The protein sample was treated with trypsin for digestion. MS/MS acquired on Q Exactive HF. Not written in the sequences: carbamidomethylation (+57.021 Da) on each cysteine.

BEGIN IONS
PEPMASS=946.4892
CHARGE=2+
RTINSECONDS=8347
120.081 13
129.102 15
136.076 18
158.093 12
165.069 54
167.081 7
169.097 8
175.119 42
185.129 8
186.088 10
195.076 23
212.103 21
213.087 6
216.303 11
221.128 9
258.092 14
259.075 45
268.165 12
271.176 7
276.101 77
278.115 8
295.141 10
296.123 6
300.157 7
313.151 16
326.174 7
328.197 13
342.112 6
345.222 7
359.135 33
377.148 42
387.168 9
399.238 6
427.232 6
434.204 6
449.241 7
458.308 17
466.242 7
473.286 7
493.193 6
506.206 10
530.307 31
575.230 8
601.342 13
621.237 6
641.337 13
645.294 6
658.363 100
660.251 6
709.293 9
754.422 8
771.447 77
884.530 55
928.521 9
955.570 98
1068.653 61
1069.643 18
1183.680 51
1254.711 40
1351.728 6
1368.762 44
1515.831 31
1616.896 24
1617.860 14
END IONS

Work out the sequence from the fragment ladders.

The precursor, m/z 946.4892 with charge state 2+, has neutral mass 1890.964 Da.

y series, C-terminal end first, starting from the mass of water plus a proton (19.018):
y1 175.119: +156.101 = R
y3 345.222: +170.103 = a gap consistent with A + V, or G + L/I
y ion 473.286: +128.064 = a gap consistent with Q, or A + G
y ion 530.307: +57.021 = G
y ion 601.342: +71.035 = A
y ion 658.363: +57.021 = G
y ion 771.447: +113.084 = L/I
y ion 884.530: +113.083 = L/I
y ion 955.570: +71.040 = A
y ion 1068.653: +113.083 = L/I
y ion 1183.680: +115.027 = D
y ion 1254.711: +71.031 = A
y ion 1368.762: +114.051 = N
y ion 1515.831: +147.069 = F
MH+ - last y ion: 376.14 = a gap of unknown composition

Here is the b series, read from the N-terminus and starting from a proton (1.007):
b2 276.101: +275.094 = a gap consistent with M(+15.99) + Q
b3 377.148: +101.047 = T
b ion 709.293: +332.145 = a gap of unknown composition

Putting the steps together: (275.094 Da)TFNADLALLGAG(128.064 Da)(170.103 Da)R. This is not a full sequence. L is written for L/I.

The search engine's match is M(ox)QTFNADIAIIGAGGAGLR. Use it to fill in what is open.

M(ox)Q accounts for the 275.094 gap (calc. 275.094).
GA accounts for the 128.064 gap (calc. 128.059).
GL accounts for the 170.103 gap (calc. 170.106).
Total: 1890.962 Da calculated, 1890.964 Da from the precursor.

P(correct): 99%
Assignments: 120.081 [F immonium], 158.093 [y1-17], 175.119 [y1], 185.129 [internal-IA], 186.088 [internal-NA], 212.103 [b2-64], 258.092 [b2-18], 259.075 [b2-17], 271.176 [y2-17], 276.101 [b2], 300.157 [internal-ADI], 313.151 [b3-64], 328.197 [y3-17], 345.222 [y3], 359.135 [b3-18], 377.148 [b3], 399.238 [y4-17], 434.204 [internal-TFNA], 473.286 [y5], 506.206 [b4-18], 530.307 [y6], 601.342 [y7], 621.237 [b5-17], 641.337 [y8-17], 658.363 [y8], 709.293 [b6], 754.422 [y9-17], 771.447 [y9], 884.530 [y10], 955.570 [y11], 1068.653 [y12], 1183.680 [y13], 1254.711 [y14], 1351.728 [y15-17], 1368.762 [y15], 1515.831 [y16]